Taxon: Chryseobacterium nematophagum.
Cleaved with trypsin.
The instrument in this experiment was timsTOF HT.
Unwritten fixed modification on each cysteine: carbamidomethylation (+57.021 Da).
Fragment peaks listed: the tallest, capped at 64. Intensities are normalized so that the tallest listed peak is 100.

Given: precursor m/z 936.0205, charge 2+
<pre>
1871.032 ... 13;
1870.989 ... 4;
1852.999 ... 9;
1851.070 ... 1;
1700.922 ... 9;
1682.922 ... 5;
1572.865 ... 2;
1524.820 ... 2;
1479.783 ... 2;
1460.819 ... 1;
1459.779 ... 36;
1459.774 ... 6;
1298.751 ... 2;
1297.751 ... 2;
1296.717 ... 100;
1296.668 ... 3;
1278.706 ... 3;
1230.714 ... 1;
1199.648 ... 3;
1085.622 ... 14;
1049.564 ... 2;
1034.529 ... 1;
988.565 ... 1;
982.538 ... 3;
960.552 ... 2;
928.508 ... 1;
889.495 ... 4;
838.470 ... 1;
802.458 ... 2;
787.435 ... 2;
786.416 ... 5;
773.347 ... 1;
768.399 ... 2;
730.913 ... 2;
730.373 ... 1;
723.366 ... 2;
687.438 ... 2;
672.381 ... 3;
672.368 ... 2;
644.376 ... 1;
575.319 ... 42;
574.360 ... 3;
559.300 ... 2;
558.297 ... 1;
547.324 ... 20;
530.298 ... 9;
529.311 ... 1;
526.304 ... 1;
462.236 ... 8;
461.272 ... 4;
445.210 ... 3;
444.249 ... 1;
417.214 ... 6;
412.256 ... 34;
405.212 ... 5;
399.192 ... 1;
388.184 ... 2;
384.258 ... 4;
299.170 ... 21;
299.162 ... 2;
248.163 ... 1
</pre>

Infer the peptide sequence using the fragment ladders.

The uncharged mass of the precursor at m/z 936.0205 (2+) is 1870.026 Da.

y series, C-terminal residue first, counted from water plus a proton (19.018):
y2 248.163: +229.145 = a gap that may be K + T (this step gives no order)
y4 461.272: +213.109 = a gap that may be G + R, or N + V (this step gives no order)
y5 574.360: +113.088 = L/I
y6 687.438: +113.078 = L/I
y7 802.458: +115.020 = D
y8 889.495: +87.037 = S
y9 988.565: +99.070 = V
y10 1085.622: +97.057 = P
y11 1199.648: +114.026 = N
y12 1296.717: +97.069 = P
y13 1459.779: +163.062 = Y
y14 1572.865: +113.086 = L/I
y15 1700.922: +128.057 = Q
From the final y ion to the full peptide (MH+): 170.11 = a gap that may be A + V, or G + L/I (this step gives no order)

Start at 1.007 (a proton) and follow the b series from the N-terminus:
b(n) 299.170: +298.163 = an open gap
b(n) 412.256: +113.086 = L/I
b(n) 575.319: +163.063 = Y
b(n) 672.368: +97.049 = P
b(n) 786.416: +114.048 = N
b(n) 982.538: +196.122 = a gap that may be P + V (this step gives no order)
b(n) 1524.820: +542.282 = an open gap
End of the b ladder to MH+ - H2O: 328.20 = an open gap

b 1524.820 plus y 461.272 differs from the neutral mass plus two protons by 114.05 = N
b 1524.820 plus y 248.163 differs from the neutral mass plus two protons by 99.06 = V

Sequence with mass gaps: <gap 170.11>QLYPNPVSDLLNV<gap 229.145>. I and L are not distinguished.

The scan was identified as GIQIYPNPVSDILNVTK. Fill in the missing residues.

GI weighs 170.106, for the gap of 170.11.
TK weighs 229.143, for the gap of 229.145.
The whole peptide comes to 1870.020 Da, against 1870.026 measured.

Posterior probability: 99%
Assignments:
y2 248.16
b3 299.17
a4 384.26
internal QIY 405.21
b4 412.26
y4-NH3 444.25
y4 461.27
a5 547.32
b5-NH3 558.30
y5 574.36
b5 575.32
a6 644.38
b6 672.37
y6 687.44
b7-H2O 768.40
b7 786.42
y7 802.46
y8 889.50
b9 982.54
y9 988.57
y10 1085.62
y11 1199.65
y12-H2O 1278.71
y12 1296.72
y13 1459.78
b14 1524.82
y14 1572.87
y15-H2O 1682.92
y15 1700.92
precursor 1871.03